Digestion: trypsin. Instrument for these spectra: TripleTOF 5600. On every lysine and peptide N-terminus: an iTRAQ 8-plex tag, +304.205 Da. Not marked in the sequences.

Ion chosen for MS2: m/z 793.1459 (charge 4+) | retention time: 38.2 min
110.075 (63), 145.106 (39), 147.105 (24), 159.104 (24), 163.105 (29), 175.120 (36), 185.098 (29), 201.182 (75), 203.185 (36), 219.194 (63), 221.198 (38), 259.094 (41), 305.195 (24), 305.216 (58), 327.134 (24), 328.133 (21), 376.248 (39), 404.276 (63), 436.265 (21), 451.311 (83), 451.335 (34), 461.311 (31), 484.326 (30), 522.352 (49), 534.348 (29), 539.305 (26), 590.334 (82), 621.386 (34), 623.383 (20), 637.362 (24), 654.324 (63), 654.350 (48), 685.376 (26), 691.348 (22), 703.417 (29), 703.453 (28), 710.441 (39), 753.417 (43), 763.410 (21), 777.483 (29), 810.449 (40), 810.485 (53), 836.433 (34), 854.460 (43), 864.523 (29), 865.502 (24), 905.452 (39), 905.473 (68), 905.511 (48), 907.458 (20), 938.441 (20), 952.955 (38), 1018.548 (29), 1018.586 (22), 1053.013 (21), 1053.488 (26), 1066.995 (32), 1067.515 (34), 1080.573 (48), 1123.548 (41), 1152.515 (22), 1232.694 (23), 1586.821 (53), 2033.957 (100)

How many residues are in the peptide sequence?
It has 24 residues.

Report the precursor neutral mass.
Taking the proton mass 1.00728 off the m/z and then multiplying by 4 gives 3168.554 Da.

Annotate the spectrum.
m/z 451.311: y1 +K
m/z 522.352: y2 +A
m/z 710.441: y4 +ST
m/z 376.248: b1 +A
m/z 539.305: b2 +Y
m/z 654.350: b3 +D
m/z 753.417: b4 +V
m/z 854.460: b5 +T
m/z 952.955: b15^2+
m/z 2033.957: b16 +E
m/z 1066.995: b17^2+ +V
m/z 1123.548: b18^2+ +L
m/z 836.433: b5-H2O
m/z 1080.573: b7-H2O

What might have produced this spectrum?
AYDVTPFLDDHPGGDEVLLTSTAK
P(correct): 0.99

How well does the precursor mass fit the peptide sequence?
A theoretical m/z of 793.1683 puts the error at -28.2 ppm.

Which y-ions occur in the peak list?
y1, y2 and y4.